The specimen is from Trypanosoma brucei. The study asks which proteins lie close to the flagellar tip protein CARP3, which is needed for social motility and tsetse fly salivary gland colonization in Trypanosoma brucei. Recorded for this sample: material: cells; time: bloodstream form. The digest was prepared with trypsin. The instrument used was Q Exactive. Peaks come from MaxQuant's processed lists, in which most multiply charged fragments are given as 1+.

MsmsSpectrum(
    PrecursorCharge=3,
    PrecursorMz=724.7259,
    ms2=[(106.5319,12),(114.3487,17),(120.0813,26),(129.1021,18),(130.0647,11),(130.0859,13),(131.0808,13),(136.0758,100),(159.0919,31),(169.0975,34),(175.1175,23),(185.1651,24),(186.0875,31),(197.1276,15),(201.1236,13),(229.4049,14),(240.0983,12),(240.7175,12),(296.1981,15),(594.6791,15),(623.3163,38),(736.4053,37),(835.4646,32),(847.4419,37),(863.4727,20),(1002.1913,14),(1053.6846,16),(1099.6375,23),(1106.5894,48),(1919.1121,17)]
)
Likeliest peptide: NAAPVVAVGTSVGDVVIFEATR
Confidence: probable, 90%
Other candidates: none
PTMs: none
Monoisotopic mass: 2171.1586 Da
Mass error: -1.3 ppm
Explained intensity: 39%
Bonds covered: 6 of 21
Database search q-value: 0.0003
From protein: Uncharacterized protein (Tb03.1J15.550, Q57XW8)
Residues the ladder does not order: N1-A2, A3-V12, G13-V15, F18-T21
Labelled peaks:
mz,ion
175.1175,y1
623.3163,y5
736.4053,y6
835.4646,y7
1106.5894,y10
186.0875,b2
240.0983,b3-NH3
863.4727,b10-NH3
296.1981,internal-PVV
120.0813,Imm-F